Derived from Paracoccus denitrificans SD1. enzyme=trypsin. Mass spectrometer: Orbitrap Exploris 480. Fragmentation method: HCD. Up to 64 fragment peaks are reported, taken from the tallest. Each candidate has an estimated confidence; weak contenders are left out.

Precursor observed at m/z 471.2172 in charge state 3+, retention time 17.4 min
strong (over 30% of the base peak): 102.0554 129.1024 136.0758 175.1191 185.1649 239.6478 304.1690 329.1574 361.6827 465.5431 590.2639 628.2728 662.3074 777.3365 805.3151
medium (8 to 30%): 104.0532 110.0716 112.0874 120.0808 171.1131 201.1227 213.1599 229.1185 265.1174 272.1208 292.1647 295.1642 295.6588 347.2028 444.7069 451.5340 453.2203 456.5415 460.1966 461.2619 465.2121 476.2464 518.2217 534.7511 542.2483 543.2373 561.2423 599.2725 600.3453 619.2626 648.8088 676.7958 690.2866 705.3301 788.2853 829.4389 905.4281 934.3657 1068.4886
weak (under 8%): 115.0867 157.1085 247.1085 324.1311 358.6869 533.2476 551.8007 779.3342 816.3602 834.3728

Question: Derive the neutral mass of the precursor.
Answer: 1410.630 Da [(m/z − 1.00728) × 3].

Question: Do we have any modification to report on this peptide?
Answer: No, nothing to report.

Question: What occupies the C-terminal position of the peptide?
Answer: Arginine, i.e. R.

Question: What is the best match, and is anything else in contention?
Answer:
#1 RGDMTEDEFRR: 99%

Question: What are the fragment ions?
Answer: 304.1690 = y4^2+, 239.6478 = y3^2+, 465.5431 = parent-NH3^3+, 175.1191 = y1, 628.2728 = y10^2+, 329.1574 = b3, 805.3151 = b7, 102.0554 = E immonium, 361.6827 = y5^2+, 542.2483 = y8^2+, 460.1966 = b4, 112.0874 = R-NH3 immonium, 120.0808 = F immonium, 690.2866 = b6, 465.2121 = parent-H2O^3+, 705.3301 = y5-NH3, 561.2423 = b5, 619.2626 = b10^2+, 295.1642 = y4-H2O^2+, 104.0532 = M immonium, 543.2373 = b5-H2O, 461.2619 = y3-NH3, 934.3657 = b8, 788.2853 = b7-NH3, 295.6588 = y4-NH3^2+, 272.1208 = b5-H2O^2+, 834.3728 = y6-NH3, 157.1085 = y1-H2O, 533.2476 = y8-H2O^2+

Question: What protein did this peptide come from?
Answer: Replicative DNA helicase (Pden_4469, A1BAI9), residues 296 to 306.

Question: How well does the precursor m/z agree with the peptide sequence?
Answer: The calculated m/z comes out at 471.2176, for an error of -0.9 ppm.